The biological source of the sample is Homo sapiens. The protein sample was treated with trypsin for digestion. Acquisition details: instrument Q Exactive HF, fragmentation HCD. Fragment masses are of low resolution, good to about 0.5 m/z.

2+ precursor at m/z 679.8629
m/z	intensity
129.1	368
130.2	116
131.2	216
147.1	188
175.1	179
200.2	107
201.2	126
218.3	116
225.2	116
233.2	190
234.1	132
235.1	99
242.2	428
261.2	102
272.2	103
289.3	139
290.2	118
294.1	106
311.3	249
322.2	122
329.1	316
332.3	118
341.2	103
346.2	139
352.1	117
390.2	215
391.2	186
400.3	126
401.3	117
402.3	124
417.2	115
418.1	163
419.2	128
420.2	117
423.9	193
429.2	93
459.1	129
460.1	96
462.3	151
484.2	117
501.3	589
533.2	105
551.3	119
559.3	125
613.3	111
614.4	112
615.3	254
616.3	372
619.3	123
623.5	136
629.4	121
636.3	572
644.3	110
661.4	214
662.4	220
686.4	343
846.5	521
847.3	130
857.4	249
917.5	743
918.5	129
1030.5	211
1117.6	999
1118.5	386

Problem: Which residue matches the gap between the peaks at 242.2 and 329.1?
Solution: With a residue mass of 87.0, serine (S) matches the gap of 86.9.

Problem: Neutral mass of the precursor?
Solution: It comes to 1357.711 Da, via (m/z − 1.00728) × 2.

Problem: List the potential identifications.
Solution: LQSLAC(cam)GKPTQR
Reliability: 0.99
Competing matches: none found

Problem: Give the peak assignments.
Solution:
| m/z | ion |
|---|---|
| 175.1 | y(1) |
| 501.3 | y(4) |
| 629.4 | y(5) |
| 686.4 | y(6) |
| 846.5 | y(7) |
| 423.9 | y(7)²⁺ |
| 917.5 | y(8) |
| 1030.5 | y(9) |
| 1117.6 | y(10) |
| 559.3 | y(10)²⁺ |
| 623.5 | y(11)²⁺ |
| 242.2 | b(2) |
| 329.1 | b(3) |
| 225.2 | b(2)-NH3 |
| 311.3 | b(3)-H2O |
| 847.3 | y(7) M+1 |
| 918.5 | y(8) M+1 |
| 1118.5 | y(10) M+1 |

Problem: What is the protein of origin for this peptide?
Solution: Cullin-3 (CUL3, Q13618), residues 631 to 642.

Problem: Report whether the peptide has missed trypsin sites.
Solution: It has none.

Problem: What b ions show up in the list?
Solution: b2 and b3.

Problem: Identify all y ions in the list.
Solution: y1, y4, y5, y6, y7, y8, y9, y10 and y11.